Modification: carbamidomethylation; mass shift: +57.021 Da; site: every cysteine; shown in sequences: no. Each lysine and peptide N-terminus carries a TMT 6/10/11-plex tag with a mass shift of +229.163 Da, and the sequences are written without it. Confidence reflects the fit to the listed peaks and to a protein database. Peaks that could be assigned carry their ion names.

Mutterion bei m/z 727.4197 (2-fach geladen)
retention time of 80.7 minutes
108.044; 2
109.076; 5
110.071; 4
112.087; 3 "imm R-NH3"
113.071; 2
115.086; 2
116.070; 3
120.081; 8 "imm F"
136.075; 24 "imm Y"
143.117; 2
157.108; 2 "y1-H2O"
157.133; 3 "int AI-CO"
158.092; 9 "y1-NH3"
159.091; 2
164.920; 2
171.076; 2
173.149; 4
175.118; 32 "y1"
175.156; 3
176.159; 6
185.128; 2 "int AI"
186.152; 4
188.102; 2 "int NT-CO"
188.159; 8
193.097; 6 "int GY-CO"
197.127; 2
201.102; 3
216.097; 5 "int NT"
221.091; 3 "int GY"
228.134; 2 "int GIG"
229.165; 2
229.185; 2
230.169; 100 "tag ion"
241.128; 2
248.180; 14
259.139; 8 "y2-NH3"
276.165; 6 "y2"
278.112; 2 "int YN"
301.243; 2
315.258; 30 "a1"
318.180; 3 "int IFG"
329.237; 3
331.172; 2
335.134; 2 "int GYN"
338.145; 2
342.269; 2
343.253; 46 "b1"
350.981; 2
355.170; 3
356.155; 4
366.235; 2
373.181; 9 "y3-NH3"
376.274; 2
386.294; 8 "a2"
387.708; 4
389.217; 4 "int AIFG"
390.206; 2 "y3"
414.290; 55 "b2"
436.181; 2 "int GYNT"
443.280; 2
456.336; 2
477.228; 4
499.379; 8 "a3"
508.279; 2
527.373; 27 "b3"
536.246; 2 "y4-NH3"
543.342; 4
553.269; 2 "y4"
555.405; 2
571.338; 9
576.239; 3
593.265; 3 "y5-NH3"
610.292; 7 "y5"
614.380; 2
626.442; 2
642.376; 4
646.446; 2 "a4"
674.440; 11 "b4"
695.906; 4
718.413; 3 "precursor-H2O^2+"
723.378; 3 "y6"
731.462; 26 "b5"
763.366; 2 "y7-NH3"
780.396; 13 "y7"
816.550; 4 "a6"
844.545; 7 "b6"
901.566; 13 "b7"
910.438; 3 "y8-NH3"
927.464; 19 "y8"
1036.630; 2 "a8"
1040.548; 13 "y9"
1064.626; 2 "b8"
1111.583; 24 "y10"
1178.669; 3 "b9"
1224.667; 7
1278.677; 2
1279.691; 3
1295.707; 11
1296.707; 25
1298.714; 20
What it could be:
#1 LAIFGIGYNTR: confident
Theoretical neutral mass: 1452.8292 Da
Intensity explained: 73%
Cleavages seen: 10 of 10
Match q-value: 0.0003
Species: Mus musculus
Neutral mass: 1452.825 Da
Residues the ladder does not order: none

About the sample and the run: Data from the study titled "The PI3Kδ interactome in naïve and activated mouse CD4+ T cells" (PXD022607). This sample is of Mus musculus origin. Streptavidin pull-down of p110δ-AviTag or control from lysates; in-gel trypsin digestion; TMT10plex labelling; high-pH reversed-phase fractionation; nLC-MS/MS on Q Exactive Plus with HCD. Sample conditions: material: CD4+ T cell blasts; extract: streptavidin affinity purification; mixed: p110δ-AviTag vs control pull-down, unstimulated vs TCR-stimulated. Protein digestion was performed with trypsin. The spectra come from Q Exactive Plus, and fragmentation was by HCD.